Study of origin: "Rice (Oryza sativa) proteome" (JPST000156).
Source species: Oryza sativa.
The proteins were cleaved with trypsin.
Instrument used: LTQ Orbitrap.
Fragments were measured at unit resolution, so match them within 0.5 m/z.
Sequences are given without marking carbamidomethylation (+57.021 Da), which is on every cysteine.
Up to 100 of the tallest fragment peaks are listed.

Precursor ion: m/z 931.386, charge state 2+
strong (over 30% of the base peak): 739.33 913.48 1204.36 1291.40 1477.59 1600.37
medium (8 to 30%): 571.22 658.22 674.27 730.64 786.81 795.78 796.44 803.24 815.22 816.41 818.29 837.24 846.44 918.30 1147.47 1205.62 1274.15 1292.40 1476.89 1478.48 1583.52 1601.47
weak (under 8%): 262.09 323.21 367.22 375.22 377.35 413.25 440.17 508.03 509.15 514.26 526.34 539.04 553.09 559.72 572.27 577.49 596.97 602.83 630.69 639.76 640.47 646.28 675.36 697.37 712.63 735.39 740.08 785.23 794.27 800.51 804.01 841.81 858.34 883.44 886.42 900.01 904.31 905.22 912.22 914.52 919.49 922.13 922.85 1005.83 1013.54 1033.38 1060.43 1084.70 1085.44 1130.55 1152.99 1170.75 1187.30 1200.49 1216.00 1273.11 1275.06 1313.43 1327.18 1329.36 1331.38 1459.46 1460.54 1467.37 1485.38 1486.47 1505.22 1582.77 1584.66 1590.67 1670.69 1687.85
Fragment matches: {"262.09": "y2", "514.26": "y4", "674.27": "y5", "803.24": "y6", "918.30": "y7", "1033.38": "y8", "1147.47": "y9", "1204.36": "y10", "1291.40": "y11", "1477.59": "y12", "739.33": "y12(2+)", "1590.67": "y13", "795.78": "y13(2+)", "846.44": "y14(2+)", "571.22": "b5", "658.22": "b6", "1600.37": "b14", "785.23": "y6-18", "1187.30": "y10-17", "1459.46": "y12-18", "1460.54": "y12-17", "786.81": "y13-18(2+)", "837.24": "y14-18(2+)", "367.22": "b4-18", "697.37": "b7-18", "1331.38": "b12-17", "1583.52": "b14-17", "1670.69": "b15-17", "572.27": "b5 iso1", "675.36": "y5 iso1", "919.49": "y7 iso1", "1292.40": "y11 iso1", "1478.48": "y12 iso1", "1584.66": "b14-17 iso1", "1601.47": "b14 iso1"}
Call: GITIWSGNDDECHDSR
Reliability: almost certain, 99%
PTMs: only the fixed ones; Precursor neutral mass: 1860.757 Da; Residues whose order the peaks leave open: G1-I2, H13-D14, S15-R16